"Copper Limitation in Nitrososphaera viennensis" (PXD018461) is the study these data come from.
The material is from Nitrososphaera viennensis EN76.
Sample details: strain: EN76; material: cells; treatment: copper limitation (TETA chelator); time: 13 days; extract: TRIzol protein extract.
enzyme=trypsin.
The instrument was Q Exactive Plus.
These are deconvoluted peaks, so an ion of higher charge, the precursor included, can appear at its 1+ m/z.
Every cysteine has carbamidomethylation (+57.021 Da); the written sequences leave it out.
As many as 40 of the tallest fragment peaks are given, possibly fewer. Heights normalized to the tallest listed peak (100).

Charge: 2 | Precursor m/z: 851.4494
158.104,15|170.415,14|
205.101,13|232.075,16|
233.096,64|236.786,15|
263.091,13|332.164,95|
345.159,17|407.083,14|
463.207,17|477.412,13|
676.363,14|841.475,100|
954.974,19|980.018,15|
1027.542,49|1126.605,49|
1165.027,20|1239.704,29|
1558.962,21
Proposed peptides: {"TMVMIVGEPGPSEKVK": "good, 90%"}
Modified residues: none
Formula: C74H128N18O23S2
Calculated monoisotopic mass: 1700.8841 Da
Backbone bonds with an ion: 6 of 15
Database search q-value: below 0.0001
Source protein: DUF218 domain-containing protein (NVIE_013080, A0A060HJ41)
Residues: 55-70
Species: Nitrososphaera viennensis
Precursor neutral mass: 1700.884 Da
Residues whose order the peaks leave open: T1-M2, G7-E8, P9-K16
Assignments: a2 (205.101); b2 (233.096); b3 (332.164); b4 (463.207); y8 (841.475); y10 (1027.542); y11 (1126.605); y12 (1239.704)